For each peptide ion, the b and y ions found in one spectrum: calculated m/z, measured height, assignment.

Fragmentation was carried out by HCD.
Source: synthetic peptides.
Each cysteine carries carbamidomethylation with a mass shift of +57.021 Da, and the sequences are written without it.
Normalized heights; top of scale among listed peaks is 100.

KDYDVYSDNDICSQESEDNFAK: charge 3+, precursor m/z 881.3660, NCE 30
147.113 31 y1
218.150 23 y2
244.129 13 b2
365.218 18 y3
407.193 19 b3
479.261 35 y4
522.219 29 b4
594.288 30 y5
608.244 17 b10^2
621.288 61 b5
657.767 16 y11^2
723.331 19 y6
784.351 51 b6
810.363 94 y7
871.383 15 b7
939.405 77 y8
986.410 14 b8
1067.464 20 y9
1100.453 6 b9
1154.496 70 y10
1215.480 100 b10
1314.527 66 y11
1328.564 35 b11
1427.611 6 y12
1488.595 8 b12

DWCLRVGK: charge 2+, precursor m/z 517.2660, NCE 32
147.113 7 y1
204.134 8 y2
302.114 22 b2
303.203 6 y3
366.168 1 b5^2
366.713 14 y6^2
444.213 1 b7^2
459.304 15 y4
459.753 28 y7^2
462.144 7 b3
572.388 35 y5
575.228 1 b4
731.329 9 b5
732.419 100 y6
830.398 3 b6
887.419 5 b7
918.498 1 y7

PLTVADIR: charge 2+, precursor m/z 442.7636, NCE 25
175.119 3 y1
211.144 30 b2
288.203 58 y2
312.192 12 b3
337.695 1 y6^2
394.237 1 y7^2
403.230 3 y3
411.260 3 b4
474.267 13 y4
482.297 1 b5
573.336 18 y5
597.324 14 b6
674.383 100 y6
787.467 24 y7

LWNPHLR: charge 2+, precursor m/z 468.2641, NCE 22
175.119 5 y1
261.661 1 y4^2
288.203 3 y2
300.171 50 b2
318.682 15 y5^2
411.722 19 y6^2
414.214 17 b3
425.262 2 y3
522.315 74 y4
636.358 100 y5
648.325 1 b5
761.409 2 b6
822.437 13 y6